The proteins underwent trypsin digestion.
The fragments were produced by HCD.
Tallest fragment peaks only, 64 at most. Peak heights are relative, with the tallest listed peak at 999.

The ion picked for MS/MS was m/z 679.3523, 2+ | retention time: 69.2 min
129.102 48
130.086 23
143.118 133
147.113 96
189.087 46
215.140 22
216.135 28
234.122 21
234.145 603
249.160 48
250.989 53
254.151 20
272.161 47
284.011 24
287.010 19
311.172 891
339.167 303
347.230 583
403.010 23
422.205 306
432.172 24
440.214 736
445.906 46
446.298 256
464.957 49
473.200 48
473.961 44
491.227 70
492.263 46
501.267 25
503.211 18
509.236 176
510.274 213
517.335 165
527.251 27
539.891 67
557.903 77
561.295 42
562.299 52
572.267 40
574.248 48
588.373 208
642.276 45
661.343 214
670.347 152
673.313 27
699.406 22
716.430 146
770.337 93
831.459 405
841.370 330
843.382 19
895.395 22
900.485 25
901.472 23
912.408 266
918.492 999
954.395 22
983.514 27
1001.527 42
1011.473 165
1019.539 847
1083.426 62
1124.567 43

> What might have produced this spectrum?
{"(-17.03)-QGGITSDQAAVISK": "high, 99%"}

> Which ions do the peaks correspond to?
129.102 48 y_1-H2O+
130.086 23 y_1-NH3+
143.118 133 ?
147.113 96 y_1+
189.087 46 int TS
215.140 22 int IT
216.135 28 y_2-H2O+
234.122 21 ?
234.145 603 y_2+
249.160 48 ?
250.989 53 ?
254.151 20 int GIT-H2O
272.161 47 int GIT
284.011 24 ?
287.010 19 ?
311.172 891 a_4+
339.167 303 b_4+
347.230 583 y_3+
403.010 23 ?
422.205 306 b_5-H2O+
432.172 24 int TSDQ
440.214 736 b_5+
445.906 46 ?
446.298 256 y_4+
464.957 49 ?
473.200 48 ?
473.961 44 ?
491.227 70 ?
492.263 46 ?
501.267 25 y_10-H2O++
503.211 18 ?
509.236 176 b_6-H2O+
510.274 213 y_10++
517.335 165 y_5+
527.251 27 b_6+
539.891 67 ?
557.903 77 ?
561.295 42 ?
562.299 52 ?
572.267 40 ?
574.248 48 ?
588.373 208 y_6+
642.276 45 b_7+
661.343 214 ?
670.347 152 parent-H2O++
673.313 27 ?
699.406 22 y_7-NH3+
716.430 146 y_7+
770.337 93 b_8+
831.459 405 y_8+
841.370 330 b_9+
843.382 19 ?
895.395 22 ?
900.485 25 y_9-H2O+
901.472 23 y_9-NH3+
912.408 266 b_10+
918.492 999 y_9+
954.395 22 ?
983.514 27 ?
1001.527 42 y_10-H2O+
1011.473 165 b_11+
1019.539 847 y_10+
1083.426 62 ?
1124.567 43 b_12+

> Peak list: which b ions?
b4, b5, b6, b7, b8, b9, b10, b11 and b12.

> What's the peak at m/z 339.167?
The m/z 339.167 peak is b_4+, meaning the first 4 residues (QGGI), charge 1+.

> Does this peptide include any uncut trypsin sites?
Count: 0.